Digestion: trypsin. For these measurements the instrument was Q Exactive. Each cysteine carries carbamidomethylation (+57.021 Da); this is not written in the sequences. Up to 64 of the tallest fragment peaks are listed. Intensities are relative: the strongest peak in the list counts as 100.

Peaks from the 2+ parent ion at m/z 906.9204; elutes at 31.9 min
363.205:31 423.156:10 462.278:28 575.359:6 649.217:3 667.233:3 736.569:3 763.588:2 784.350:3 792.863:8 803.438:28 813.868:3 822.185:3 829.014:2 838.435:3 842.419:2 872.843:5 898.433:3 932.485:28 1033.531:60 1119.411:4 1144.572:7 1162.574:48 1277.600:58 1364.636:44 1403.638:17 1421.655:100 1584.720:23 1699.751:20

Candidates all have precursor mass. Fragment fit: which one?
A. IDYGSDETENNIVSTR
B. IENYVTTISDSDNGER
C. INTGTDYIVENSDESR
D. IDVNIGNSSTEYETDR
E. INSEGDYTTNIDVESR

Which one? A, IDYGSDETENNIVSTR. Series b and y, matched ions: 11 for A, 1 for B, 1 for C, 3 for D and 1 for E.

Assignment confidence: 99%
Fragment ions: 423.156 int DYGS, 575.359 y5+, 784.350 y14-NH3++, 792.863 y14++, 803.438 y7+, 932.485 y8+, 1033.531 y9+, 1144.572 y10-H2O+, 1162.574 y10+, 1277.600 y11+, 1364.636 y12+, 1403.638 y13-H2O+, 1421.655 y13+, 1584.720 y14+, 1699.751 y15+